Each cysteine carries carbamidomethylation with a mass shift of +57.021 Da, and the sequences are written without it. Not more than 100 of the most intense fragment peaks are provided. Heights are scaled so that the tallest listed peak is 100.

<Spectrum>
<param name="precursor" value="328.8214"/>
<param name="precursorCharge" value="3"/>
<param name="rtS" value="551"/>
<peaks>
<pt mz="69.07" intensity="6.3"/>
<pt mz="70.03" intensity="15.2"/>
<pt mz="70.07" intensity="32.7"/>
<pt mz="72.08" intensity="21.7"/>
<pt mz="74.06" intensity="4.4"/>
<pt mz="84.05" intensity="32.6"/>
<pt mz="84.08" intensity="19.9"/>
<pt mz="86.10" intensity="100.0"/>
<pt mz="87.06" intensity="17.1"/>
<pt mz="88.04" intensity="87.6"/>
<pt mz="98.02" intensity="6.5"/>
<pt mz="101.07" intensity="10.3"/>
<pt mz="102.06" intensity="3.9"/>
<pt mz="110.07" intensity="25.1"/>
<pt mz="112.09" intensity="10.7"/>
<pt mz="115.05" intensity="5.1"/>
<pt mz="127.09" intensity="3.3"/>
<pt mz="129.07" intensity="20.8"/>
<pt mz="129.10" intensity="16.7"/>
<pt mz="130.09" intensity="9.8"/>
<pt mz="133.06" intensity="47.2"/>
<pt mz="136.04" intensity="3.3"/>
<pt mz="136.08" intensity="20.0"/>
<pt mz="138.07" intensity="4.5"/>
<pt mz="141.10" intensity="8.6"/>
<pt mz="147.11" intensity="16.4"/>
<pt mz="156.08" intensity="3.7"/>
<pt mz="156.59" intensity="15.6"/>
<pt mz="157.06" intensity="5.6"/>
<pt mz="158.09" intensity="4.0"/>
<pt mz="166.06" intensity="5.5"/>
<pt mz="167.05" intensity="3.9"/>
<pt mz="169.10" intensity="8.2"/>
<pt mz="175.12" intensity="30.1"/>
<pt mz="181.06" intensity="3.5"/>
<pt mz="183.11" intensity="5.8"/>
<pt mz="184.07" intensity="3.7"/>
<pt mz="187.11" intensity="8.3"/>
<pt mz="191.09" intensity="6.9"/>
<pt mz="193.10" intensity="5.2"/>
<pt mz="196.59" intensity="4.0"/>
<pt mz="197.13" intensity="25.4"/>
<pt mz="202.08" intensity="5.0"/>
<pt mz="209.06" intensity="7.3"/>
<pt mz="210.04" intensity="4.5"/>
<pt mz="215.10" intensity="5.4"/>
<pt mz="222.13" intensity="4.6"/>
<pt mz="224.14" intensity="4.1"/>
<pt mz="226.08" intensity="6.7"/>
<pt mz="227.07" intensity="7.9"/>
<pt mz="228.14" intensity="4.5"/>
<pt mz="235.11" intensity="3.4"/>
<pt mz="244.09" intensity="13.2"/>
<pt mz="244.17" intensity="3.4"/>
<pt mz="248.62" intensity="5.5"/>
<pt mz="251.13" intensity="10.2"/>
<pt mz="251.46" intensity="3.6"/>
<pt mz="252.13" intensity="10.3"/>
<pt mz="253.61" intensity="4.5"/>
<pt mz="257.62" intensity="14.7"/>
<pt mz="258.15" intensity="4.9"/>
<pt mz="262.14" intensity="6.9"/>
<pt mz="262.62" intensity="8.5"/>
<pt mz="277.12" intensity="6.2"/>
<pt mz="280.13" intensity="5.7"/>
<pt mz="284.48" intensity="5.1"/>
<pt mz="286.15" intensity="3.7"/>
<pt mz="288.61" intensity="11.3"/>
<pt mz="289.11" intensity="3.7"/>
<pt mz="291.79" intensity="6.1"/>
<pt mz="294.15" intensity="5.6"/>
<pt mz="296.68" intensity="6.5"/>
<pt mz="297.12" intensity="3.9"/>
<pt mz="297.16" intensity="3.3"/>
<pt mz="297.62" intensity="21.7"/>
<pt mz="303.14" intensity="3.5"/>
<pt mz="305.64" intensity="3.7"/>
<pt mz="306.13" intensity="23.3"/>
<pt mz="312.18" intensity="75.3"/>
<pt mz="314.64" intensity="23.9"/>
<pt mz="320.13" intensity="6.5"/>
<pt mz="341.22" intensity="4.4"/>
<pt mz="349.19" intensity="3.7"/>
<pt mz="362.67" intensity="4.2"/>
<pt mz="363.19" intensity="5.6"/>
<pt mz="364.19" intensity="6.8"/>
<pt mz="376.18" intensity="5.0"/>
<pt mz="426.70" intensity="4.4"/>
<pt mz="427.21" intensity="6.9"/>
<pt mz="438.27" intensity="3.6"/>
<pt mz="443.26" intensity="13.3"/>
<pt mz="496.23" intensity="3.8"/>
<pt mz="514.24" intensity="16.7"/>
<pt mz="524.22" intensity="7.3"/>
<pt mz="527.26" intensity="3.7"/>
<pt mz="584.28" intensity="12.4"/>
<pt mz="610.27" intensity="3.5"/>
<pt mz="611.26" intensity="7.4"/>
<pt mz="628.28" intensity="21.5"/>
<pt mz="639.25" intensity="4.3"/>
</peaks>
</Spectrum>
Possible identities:
- DQINSDHR (confidence 0.99)
Modified residues: none
Calculated mass: 983.4421 Da
Matched intensity: 50%
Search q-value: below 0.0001
Protein: Splicing factor 3A subunit 3 (SF3A3, Q12874)
Position in protein: 35-42
Residues the ladder does not order: D1-Q2
Labelled peaks: 175.12 is y1, 312.18 is y2, 156.59 is y2(2+), 427.21 is y3, 514.24 is y4, 257.62 is y4(2+), 628.28 is y5, 314.64 is y5(2+), 244.09 is b2, 158.09 is y1-17, 496.23 is y4-18, 248.62 is y4-18(2+), 610.27 is y5-18, 611.26 is y5-17, 305.64 is y5-18(2+), 306.13 is y5-17(2+), 362.67 is y6-17(2+), 426.70 is y7-17(2+), 226.08 is b2-18, 227.07 is b2-17, 88.04 is a1, 184.07 is int NS-18, 202.08 is int NS, 228.14 is int IN, 84.05 is imm(Q-17), 86.10 is imm(L/I), 87.06 is imm(N), 101.07 is imm(Q), 110.07 is imm(H), 112.09 is imm(R-17)

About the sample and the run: Taxonomy: Homo sapiens. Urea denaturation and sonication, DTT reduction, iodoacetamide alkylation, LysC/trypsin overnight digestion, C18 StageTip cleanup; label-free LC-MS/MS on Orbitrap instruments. Experimental condition: time: 7 h; method: label-free. The peptides come from proteins digested with trypsin. Fragmentation technique: HCD.